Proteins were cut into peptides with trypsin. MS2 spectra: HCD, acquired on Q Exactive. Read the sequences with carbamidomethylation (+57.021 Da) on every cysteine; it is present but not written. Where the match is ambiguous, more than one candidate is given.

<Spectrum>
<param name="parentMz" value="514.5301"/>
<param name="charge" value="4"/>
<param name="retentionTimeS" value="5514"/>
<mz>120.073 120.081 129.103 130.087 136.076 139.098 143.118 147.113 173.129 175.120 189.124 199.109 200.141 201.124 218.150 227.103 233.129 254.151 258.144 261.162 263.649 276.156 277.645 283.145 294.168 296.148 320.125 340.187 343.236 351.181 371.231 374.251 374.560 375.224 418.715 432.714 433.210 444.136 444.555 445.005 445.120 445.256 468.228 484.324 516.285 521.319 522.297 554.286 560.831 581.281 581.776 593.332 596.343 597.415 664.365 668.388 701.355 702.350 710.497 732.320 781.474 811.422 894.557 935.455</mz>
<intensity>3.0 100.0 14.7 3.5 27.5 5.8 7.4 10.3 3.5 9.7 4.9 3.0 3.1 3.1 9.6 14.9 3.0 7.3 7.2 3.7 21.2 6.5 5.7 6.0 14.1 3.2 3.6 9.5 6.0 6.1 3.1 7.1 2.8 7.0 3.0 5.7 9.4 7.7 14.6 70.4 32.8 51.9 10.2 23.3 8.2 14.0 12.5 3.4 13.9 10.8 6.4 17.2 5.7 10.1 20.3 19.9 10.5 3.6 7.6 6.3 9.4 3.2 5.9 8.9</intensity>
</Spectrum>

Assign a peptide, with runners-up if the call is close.
1) RHPYFYAPELLFFAKR | 99%

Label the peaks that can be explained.
* 120.081 = imm F
* 136.076 = imm Y
* 175.120 = y1
* 261.162 = y4++
* 276.156 = b2-H2O
* 277.645 = b4++
* 294.168 = b2
* 340.187 = int. PEL
* 351.181 = b5++
* 374.251 = y3
* 432.714 = b6++
* 468.228 = b7++
* 521.319 = y4
* 554.286 = b4
* 560.831 = y9++
* 581.281 = b9++
* 596.343 = y10++
* 668.388 = y5
* 701.355 = b5
* 781.474 = y6
* 894.557 = y7
* 935.455 = b7